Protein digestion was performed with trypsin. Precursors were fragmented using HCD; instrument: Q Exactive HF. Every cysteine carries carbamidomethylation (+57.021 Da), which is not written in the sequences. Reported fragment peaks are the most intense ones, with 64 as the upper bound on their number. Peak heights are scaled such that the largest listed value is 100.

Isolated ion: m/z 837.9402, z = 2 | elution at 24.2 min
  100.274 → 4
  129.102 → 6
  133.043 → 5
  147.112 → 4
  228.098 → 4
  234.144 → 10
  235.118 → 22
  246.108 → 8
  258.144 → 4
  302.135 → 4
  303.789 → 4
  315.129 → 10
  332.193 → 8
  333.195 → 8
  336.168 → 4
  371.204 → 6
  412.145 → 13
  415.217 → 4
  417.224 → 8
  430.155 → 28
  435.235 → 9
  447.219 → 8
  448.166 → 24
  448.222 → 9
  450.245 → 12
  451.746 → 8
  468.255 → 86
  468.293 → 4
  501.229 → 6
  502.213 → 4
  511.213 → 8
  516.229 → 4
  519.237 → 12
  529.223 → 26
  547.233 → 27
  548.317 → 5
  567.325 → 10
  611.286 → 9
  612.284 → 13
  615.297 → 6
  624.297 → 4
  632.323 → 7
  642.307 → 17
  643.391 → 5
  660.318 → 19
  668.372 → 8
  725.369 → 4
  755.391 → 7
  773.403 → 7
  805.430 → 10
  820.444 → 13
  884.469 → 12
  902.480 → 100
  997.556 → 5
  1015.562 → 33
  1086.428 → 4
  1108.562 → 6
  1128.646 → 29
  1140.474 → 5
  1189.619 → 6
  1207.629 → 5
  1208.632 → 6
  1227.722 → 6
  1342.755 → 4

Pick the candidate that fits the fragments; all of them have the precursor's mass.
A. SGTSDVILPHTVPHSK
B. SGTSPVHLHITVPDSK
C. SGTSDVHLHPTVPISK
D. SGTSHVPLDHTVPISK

It is A, SGTSDVILPHTVPHSK.

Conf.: very strong
Marked peaks: 129.102 y1-H2O+, 147.112 y1+, 228.098 b3-H2O+, 234.144 y2+, 235.118 internal PH, 246.108 b3+, 302.135 internal SDV, 315.129 b4-H2O+, 336.168 internal PHT, 371.204 y3+, 415.217 internal SDVI, 430.155 b5-H2O+, 435.235 internal PHTV, 448.166 b5+, 450.245 y4-H2O+, 451.746 y8++, 468.255 y4+, 519.237 a6+, 529.223 b6-H2O+, 547.233 b6+, 567.325 y5+, 632.323 a7+, 642.307 b7-H2O+, 660.318 b7+, 668.372 y6+, 755.391 b8-H2O+, 773.403 b8+, 805.430 y7+, 884.469 y8-H2O+, 902.480 y8+, 997.556 y9-H2O+, 1015.562 y9+, 1108.562 b11+, 1128.646 y10+, 1189.619 b12-H2O+, 1207.629 b12+, 1208.632 b12+ 13C, 1227.722 y11+, 1342.755 y12+